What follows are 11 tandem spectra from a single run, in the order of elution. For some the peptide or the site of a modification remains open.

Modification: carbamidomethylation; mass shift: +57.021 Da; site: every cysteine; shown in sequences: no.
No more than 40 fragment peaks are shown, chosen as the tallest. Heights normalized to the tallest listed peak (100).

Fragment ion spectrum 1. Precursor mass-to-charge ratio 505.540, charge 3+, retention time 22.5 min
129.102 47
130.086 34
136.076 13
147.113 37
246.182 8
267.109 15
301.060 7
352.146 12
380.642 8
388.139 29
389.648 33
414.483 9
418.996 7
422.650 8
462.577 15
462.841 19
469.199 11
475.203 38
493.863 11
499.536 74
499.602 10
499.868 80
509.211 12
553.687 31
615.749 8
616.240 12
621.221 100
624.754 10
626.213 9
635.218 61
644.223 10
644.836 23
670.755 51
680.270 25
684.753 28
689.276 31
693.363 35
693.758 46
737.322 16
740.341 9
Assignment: HEQNIDCGGGYVK, carrying a calcium ion in place of two protons (+37.947 Da) at an undetermined site, probability 0.90
Measured neutral mass: 1513.598 Da
Fragment annotation:
129.102  y1-H2O+
130.086  y1-NH3+
136.076  imm. Y
147.113  y1+
246.182  y2+
267.109  b2+
388.139  b6++
499.536  precursor-H2O+++
499.868  precursor-NH3+++
509.211  b4+
553.687  b10++
615.749  y11-H2O++
616.240  y11-NH3++
624.754  y11++
626.213  b11-H2O++
635.218  b11++
680.270  y12-H2O++
684.753  b12++
689.276  y12++
740.341  y7+

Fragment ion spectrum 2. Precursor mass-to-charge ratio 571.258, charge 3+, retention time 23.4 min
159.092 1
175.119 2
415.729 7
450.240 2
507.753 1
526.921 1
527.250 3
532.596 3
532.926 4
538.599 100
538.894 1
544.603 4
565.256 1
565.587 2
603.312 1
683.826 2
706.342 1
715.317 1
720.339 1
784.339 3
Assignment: WQREDS[Phospho]AREEVAR, probability 0.90
Matched intensity: 86%; Protein's organism: Cricetulus griseus; Measured neutral mass: 1710.752 Da; Residues whose order the peaks leave open: W1-D5, A7-R8, E9-A12
Fragment annotation:
159.092  imm. W
175.119  y1+
415.729  y7++
450.240  y8-H3PO4++
507.753  y9-H3PO4++
538.599  precursor-H3PO4+++
565.256  precursor-H2O+++
565.587  precursor-NH3+++
603.312  y5+
715.317  b5+
720.339  b12-H3PO4++
784.339  b6-H3PO4+

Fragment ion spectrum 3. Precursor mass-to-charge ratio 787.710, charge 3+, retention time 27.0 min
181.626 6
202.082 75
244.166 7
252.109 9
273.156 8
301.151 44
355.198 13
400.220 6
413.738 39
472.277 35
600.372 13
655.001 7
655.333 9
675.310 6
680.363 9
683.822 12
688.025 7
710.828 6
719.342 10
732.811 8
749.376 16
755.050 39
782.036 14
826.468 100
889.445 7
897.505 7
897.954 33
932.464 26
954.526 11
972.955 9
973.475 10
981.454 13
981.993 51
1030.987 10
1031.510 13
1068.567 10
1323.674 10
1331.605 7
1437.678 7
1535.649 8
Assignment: SNVVS[Phospho]PTRNEENGAPEKPVEK, probability 0.98
Matched intensity: 83%; Protein's organism: Cricetulus griseus; Measured neutral mass: 2360.108 Da; Residues whose order the peaks leave open: S1-N2, P6-E11, P15-E16, P18-K21
Fragment annotation:
202.082  b2+
273.156  a3+
301.151  b3+
355.198  int PEK
400.220  b4+
413.738  y7++
472.277  y4+
600.372  y5+
680.363  int PEKPVE
683.822  b13-H3PO4++
719.342  b14-H3PO4++
732.811  b13++
755.050  precursor-H3PO4+++
782.036  precursor-NH3+++
826.468  y7+
889.445  y16-NH3++
897.505  y8+
897.954  y16++
932.464  y17-H3PO4++
954.526  y9+
981.454  y17++
981.993  y18-H3PO4++
1030.987  y18++
1068.567  y10+
1437.678  b14-H3PO4+
1535.649  b14+

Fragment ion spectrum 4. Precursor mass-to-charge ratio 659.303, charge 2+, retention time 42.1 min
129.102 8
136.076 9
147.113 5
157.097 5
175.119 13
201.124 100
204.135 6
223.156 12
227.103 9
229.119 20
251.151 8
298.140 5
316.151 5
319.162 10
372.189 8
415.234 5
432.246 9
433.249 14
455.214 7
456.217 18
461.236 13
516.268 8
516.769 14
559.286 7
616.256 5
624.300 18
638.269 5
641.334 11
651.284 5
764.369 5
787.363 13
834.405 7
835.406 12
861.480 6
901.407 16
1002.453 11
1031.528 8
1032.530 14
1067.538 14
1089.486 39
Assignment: DISTNYYAS[Formyl]QK, probability 0.85
Matched intensity: 53%; Protein's organism: Cricetulus griseus; Measured neutral mass: 1316.591 Da; Residues whose order the peaks leave open: D1-I2, A8-Q10
Fragment annotation:
129.102  y1-H2O+
136.076  imm. Y
147.113  y1+
201.124  a2+
229.119  b2+
298.140  b3-H2O+
316.151  b3+
372.189  y3-H2O+
461.236  y4+
624.300  y5+
787.363  y6+
901.407  y7+
1002.453  y8+
1089.486  y9+

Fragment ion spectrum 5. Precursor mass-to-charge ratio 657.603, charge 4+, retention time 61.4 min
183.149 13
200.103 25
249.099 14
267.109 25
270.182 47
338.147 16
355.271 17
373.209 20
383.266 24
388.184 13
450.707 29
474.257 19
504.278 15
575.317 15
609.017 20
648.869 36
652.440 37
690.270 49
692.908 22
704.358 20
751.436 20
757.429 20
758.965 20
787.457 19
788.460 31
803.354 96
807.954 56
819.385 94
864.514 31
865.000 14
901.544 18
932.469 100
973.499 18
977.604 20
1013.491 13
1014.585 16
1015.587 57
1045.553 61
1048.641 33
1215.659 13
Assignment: SSREDDLPLTEAVRPKT[Phospho]PPVVIK, probability 0.85
Matched intensity: 30%; Measured neutral mass: 2626.383 Da; Residues whose order the peaks leave open: S1-D6, A12-T17, P18-K23
Fragment annotation:
450.707  b8++
609.017  y16+++
652.440  y6+
690.270  b6+
692.908  y12++
757.429  y13++
758.965  y14-H3PO4++
803.354  b7+
807.954  y14++
1013.491  b9+

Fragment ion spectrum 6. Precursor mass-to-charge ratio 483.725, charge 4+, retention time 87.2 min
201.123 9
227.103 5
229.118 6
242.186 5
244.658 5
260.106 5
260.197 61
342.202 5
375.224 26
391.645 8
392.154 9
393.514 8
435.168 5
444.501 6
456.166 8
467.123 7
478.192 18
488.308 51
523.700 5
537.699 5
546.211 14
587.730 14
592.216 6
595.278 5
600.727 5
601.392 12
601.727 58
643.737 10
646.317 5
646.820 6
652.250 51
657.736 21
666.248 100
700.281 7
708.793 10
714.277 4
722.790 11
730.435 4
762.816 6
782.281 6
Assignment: MQQQLDEYQELLDIK plus a calcium ion in place of two protons (+37.947 Da), site not determined, probability 0.90
Measured neutral mass: 1930.871 Da
Fragment annotation:
242.186  y2-H2O+
244.658  y4++
260.106  b2+
260.197  y2+
342.202  int LLD
375.224  y3+
488.308  y4+
601.392  y5+
730.435  y6+
782.281  b6+

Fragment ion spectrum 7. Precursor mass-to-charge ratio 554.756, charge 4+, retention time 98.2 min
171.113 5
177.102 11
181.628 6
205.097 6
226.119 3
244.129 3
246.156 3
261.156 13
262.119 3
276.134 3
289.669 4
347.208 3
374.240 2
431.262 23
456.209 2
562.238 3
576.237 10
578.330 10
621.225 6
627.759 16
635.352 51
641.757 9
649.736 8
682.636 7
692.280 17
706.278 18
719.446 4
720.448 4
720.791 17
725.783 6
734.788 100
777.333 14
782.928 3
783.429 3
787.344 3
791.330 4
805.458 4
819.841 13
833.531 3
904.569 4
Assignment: GIGMGNLGPAGMGMEGIGFGINK plus a calcium ion in place of two protons (+37.947 Da), site not determined, probability 0.40
Measured neutral mass: 2214.995 Da
Fragment annotation:
171.113  b2+
226.119  int GPA
244.129  y2-NH3+
261.156  y2+
262.119  int GFG
289.669  y5++
374.240  y3+
431.262  y4+
578.330  y5+
635.352  y6+
787.344  y16++
805.458  y8+

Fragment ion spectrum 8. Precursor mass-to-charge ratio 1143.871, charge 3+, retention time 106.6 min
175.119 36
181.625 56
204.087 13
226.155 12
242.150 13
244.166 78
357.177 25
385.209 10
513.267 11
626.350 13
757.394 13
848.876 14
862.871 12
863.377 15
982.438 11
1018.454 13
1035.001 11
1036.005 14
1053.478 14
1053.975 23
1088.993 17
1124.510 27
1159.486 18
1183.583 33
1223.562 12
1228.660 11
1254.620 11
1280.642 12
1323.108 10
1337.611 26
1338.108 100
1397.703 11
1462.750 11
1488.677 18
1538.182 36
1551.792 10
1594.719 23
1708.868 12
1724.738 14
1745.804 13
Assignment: no peptide assigned
Measured neutral mass: 3428.591 Da

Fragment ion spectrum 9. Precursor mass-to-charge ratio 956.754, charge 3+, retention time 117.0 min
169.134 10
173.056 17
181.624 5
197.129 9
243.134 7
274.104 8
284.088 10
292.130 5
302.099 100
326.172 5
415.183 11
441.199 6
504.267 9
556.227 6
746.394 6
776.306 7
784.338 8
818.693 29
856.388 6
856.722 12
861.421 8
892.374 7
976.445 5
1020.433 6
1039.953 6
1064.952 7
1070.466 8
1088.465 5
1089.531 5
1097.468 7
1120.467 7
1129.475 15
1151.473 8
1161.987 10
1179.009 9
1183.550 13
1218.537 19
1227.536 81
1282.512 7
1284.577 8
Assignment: DGELPVEDDIDLSDVELDDLEKDEL, carrying a calcium ion in place of two protons (+37.947 Da) at an undetermined site, probability 0.40
Measured neutral mass: 2867.240 Da
Fragment annotation:
169.134  int PV-CO
173.056  b2+
197.129  int PV
243.134  y2-H2O+
274.104  a3+
284.088  b3-H2O+
302.099  b3+
326.172  int PVE
415.183  b4+
441.199  int PVED
504.267  y4+
556.227  int PVEDD
746.394  y6+
856.388  y22+++
856.722  y22+++ iso1
861.421  y7+
976.445  y8+
1064.952  y18++
1089.531  y9+
1120.467  y19-H2O++
1129.475  y19++
1179.009  y20++
1218.537  y21-H2O++
1227.536  y21++

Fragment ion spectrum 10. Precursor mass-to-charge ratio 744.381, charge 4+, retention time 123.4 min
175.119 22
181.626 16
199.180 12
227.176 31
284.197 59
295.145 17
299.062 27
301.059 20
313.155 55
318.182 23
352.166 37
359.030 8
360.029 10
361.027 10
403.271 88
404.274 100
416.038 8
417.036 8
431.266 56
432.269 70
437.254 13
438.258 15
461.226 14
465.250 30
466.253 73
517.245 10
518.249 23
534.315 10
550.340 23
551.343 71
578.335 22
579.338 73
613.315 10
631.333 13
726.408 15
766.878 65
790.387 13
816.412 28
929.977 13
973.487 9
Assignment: EAIETIVAAMSNLVPPVELANPENQFR with a sodium ion in place of a proton (+21.982 Da); the site is not settled, probability 0.40
Measured neutral mass: 2973.495 Da
Fragment annotation:
175.119  y1+
766.878  y13++
790.387  y6+
816.412  y14++
929.977  y16++
973.487  y17++

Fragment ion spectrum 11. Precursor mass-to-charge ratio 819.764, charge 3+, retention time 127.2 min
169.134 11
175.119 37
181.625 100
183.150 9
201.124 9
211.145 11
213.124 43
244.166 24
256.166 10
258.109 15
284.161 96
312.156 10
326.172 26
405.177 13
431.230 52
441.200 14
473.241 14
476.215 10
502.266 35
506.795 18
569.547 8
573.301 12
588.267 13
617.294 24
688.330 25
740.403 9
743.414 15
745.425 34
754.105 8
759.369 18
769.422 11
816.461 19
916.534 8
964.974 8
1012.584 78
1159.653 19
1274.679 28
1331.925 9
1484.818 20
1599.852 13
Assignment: [Formyl]-IAAFADAAVDPIDFPVAPAYAVPK, probability 0.90
Matched intensity: 71%; Protein's organism: Cricetulus griseus; Measured neutral mass: 2456.270 Da; Residues whose order the peaks leave open: I1-A2, P11-I12, P15-V16, P18-V22, P23-K24
Fragment annotation:
183.150  int PI-CO
211.145  int PI
213.124  b2+
244.166  y2+
256.166  a3+
258.109  int ADA
284.161  b3+
312.156  int VDP
326.172  int DPI
405.177  int AFAD
431.230  b4+
441.200  int DPID
473.241  int PIDF
502.266  b5+
506.795  y10++
617.294  b6+
688.330  b7+
745.425  y7+
759.369  b8+
816.461  y8+
1012.584  y10+
1159.653  y11+
1274.679  y12+
1484.818  y14+
1599.852  y15+

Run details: The sample comes from Cricetulus griseus. A non-antibody-producing CHO-K1GS cell line was grown in shake flasks to compare the proteome of exponential and stationary growth phases. Cells were harvested at 96 h (exponential, n = 4 flasks) and at 168 h (stationary, n = 4 flasks) after seeding. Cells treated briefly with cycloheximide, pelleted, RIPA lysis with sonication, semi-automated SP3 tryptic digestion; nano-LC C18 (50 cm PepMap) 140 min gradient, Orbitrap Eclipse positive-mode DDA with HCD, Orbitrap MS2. Recorded for this sample: strain: CHO-K1GS (non-antibody producing); material: cell pellet; medium: CD FortiCHO with 4 mM L-glutamine; treatment: cycloheximide before harvest; dose: 100 µg/ml for 5 min; time: 96 h (exponential phase). Cleaved with trypsin. Fragmentation was carried out by HCD, with Orbitrap Eclipse as the instrument.